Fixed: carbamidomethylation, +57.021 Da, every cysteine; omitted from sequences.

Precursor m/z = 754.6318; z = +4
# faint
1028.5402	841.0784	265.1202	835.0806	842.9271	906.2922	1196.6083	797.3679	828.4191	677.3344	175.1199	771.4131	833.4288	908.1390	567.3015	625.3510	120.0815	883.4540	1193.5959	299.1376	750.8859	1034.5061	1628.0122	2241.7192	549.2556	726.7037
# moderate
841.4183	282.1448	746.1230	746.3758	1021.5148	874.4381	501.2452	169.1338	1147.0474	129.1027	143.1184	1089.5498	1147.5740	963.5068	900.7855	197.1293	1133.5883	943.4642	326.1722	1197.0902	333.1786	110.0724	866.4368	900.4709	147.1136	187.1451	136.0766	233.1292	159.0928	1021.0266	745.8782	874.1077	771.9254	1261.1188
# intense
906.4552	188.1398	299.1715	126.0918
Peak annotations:
- 906.4552: y23³⁺
- 299.1715: b2
- 126.0918: imm(K(ac)-NH3)
- 282.1448: b2-NH3
- 874.4381: y22³⁺ 13C
- 169.1338: int. PV-CO
- 1147.0474: y19²⁺
- 129.1027: y1-H2O
- 143.1184: a1
- 1089.5498: y18²⁺
- 963.5068: y16²⁺
- 197.1293: int. PV
- 326.1722: int. PVE
- 333.1786: y3
- 110.0724: imm(H)
- 147.1136: y1
- 1021.0266: y17²⁺
- 874.1077: y22³⁺
- 1261.1188: y21²⁺
- 841.0784: y21³⁺
- 842.9271: y14²⁺
- 1196.6083: y20²⁺
- 797.3679: y7
- 120.0815: imm(F)
- 549.2556: y5
- 726.7037: y18³⁺
Call: K(ac)QPVEVDHDQLEQFRTLLFTSEGEK, tentative, 55% or (ac)-KQPVEVDHDQLEQFRTLLFTSEGEK, tentative, 45%
Same sequence; the site is what is uncertain.
Protein match: Carbonic anhydrase 5B, mitochondrial (CA5B, Q9Y2D0)

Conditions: Source species: Homo sapiens. The protein sample was treated with trypsin for digestion. Peptides were fragmented with HCD.